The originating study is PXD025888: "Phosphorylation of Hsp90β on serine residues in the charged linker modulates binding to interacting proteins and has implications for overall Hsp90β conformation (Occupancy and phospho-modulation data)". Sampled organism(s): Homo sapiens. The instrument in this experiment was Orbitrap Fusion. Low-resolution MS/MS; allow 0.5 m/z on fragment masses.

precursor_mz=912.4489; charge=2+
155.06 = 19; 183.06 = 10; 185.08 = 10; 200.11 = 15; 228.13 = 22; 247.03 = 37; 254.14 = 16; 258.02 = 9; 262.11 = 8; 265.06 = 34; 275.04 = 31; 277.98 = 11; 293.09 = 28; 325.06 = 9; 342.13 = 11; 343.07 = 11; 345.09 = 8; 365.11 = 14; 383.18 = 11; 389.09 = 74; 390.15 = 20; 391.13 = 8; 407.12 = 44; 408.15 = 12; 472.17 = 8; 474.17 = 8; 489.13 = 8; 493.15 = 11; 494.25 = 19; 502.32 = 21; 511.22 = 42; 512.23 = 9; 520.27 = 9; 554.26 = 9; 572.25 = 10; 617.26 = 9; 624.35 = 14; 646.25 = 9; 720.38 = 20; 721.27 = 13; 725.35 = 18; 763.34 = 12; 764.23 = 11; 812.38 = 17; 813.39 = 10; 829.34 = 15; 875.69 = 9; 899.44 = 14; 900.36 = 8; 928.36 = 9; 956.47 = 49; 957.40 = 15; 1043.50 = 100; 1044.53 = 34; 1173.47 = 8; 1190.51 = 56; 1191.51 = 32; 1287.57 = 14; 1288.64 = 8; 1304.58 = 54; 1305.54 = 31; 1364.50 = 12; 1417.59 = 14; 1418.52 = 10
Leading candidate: EYNLNFSGSSTIQEVK[Label:13C(6)15N(2)]
Confidence: firm
PTMs: a heavy SILAC label on K16
Molecular formula: C73[13C]6H122N18[15N]2O29
Calculated monoisotopic mass: 1822.8829 Da
Matched intensity: 72%
Bond coverage: 14 of 15
Species: Homo sapiens
Neutral mass: 1822.883 Da
Order not shown by the fragments: E1-Y2
Peak assignments: 1043.50 is y10; 389.09 is b3-H2O; 1190.51 is y11; 1304.58 is y12; 956.47 is y9; 407.12 is b3; 511.22 is y4; 265.06 is a2; 1044.53 is y10 iso1; 1191.51 is y11 iso1; 1305.54 is y12 iso1; 275.04 is b2-H2O; 293.09 is b2; 494.25 is y4-NH3; 155.06 is y1; 725.35 is y6; 812.38 is y7; 254.14 is y2; 957.40 is y9 iso1; 1417.59 is y13; 1287.57 is y12-NH3; 365.11 is y3-H2O; 899.44 is y8; 624.35 is y5; 408.15 is b3 iso1; 763.34 is b6-H2O; 383.18 is y3; 493.15 is y4-H2O; 813.39 is y7 iso1; 1418.52 is y13 iso1; 617.26 is b5-NH3; 512.23 is y4 iso1; 520.27 is b4; 1173.47 is y11-NH3; 1288.64 is y12-NH3 iso1; 900.36 is y8 iso1